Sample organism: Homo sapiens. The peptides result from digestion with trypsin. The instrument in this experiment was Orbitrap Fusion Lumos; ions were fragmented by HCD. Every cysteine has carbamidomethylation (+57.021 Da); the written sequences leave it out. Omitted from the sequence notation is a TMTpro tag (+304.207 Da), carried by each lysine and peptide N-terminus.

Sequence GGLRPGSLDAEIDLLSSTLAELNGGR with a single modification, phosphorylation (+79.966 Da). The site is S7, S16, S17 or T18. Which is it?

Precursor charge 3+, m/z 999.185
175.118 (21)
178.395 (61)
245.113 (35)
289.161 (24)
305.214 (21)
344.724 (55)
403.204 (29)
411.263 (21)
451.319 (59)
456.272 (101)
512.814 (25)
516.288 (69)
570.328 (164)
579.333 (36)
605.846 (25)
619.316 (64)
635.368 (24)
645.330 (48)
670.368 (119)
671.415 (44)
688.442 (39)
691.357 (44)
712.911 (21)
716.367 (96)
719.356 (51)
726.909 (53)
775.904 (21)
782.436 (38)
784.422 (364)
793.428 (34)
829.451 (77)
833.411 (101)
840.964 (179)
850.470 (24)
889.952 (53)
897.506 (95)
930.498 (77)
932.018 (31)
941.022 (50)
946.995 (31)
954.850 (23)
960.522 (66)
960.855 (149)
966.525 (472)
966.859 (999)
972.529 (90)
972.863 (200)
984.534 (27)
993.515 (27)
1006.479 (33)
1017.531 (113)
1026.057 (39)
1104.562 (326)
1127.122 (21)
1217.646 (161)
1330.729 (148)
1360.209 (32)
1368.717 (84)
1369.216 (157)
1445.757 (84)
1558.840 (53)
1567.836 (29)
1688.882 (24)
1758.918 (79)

Localization to S7 is in line with y11 at 1104.562, y12 at 1217.646 and y13 at 1330.729; localization to S16 is not. It is S7, and not S17, that fits y11 at 1104.562, y12 at 1217.646 and y13 at 1330.729. There is a fit between y11 at 1104.562, y12 at 1217.646 and y13 at 1330.729 and S7, and none between y11 at 1104.562, y12 at 1217.646 and y13 at 1330.729 and T18. Site = S7; peptide = GGLRPGS(+79.97)LDAEIDLLSSTLAELNGGR.

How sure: 99%
Fragment ions: 966.86 = precursor-H3PO4³⁺ M+1, 966.53 = precursor-H3PO4³⁺, 784.42 = b13-H3PO4²⁺, 1104.56 = y11, 840.96 = b14-H3PO4²⁺, 570.33 = b9-H3PO4²⁺, 1217.65 = y12, 1330.73 = y13, 670.37 = b11-H3PO4²⁺, 1017.53 = y10, 833.41 = b13²⁺, 456.27 = b7-H3PO4²⁺, 716.37 = y7, 897.51 = b15-H3PO4²⁺, 1445.76 = y14, 1758.92 = y17, 829.45 = y8, 930.50 = y9, 516.29 = y5, 619.32 = b9²⁺, 344.72 = b4²⁺, 889.95 = b14²⁺, 726.91 = b12-H3PO4²⁺, 1558.84 = y15, 719.36 = b11²⁺, 941.02 = b16-H3PO4²⁺, 645.33 = y6, 671.42 = b4-NH3, 688.44 = b4, 403.20 = y4, 1567.84 = b13-H3PO4, 984.53 = b17-H3PO4²⁺, 993.52 = precursor-NH3³⁺, 605.85 = b10-H3PO4²⁺, 512.81 = b8-H3PO4²⁺, 289.16 = y3, 1127.12 = b20-H3PO4²⁺, 775.90 = b12²⁺, 305.21 = tag ion, 175.12 = y1